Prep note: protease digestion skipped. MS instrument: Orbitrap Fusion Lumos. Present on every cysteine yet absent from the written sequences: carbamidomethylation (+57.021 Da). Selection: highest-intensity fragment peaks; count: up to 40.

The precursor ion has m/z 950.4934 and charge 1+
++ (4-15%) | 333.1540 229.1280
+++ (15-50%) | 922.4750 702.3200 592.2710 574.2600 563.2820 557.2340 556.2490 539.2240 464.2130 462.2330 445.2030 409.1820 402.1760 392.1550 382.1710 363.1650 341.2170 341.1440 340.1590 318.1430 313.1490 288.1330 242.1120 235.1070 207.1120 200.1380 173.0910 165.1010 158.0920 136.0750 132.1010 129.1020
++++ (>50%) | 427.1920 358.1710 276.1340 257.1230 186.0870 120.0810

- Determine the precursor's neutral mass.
  First m/z − 1.00728, then × 1: 949.486 Da.

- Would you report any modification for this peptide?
  No, nothing to report.

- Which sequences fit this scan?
  NAATSFQVL - 0.99

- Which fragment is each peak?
  120.0810 immonium F
132.1010 y1
158.0920 a2
173.0910 internal AT
186.0870 b2
207.1120 internal SF-CO
229.1280 a3
235.1070 internal SF
257.1230 b3
276.1340 internal FQ
340.1590 b4-H2O
341.1440 b4-NH3
341.2170 y3-H2O
358.1710 b4
363.1650 internal SFQ
427.1920 b5-H2O
445.2030 b5
462.2330 internal SFQV
464.2130 internal TSFQ
574.2600 b6-H2O
592.2710 b6
702.3200 b7-H2O

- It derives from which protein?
  Sterol regulatory element-binding protein 2 (SREBF2, Q12772, Homo sapiens), residues 173 to 181.

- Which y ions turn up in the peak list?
  y1.

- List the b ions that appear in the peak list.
  b2, b3, b4, b5 and b6.

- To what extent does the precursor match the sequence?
  The error is -0.8 ppm relative to the theoretical m/z of 950.4942.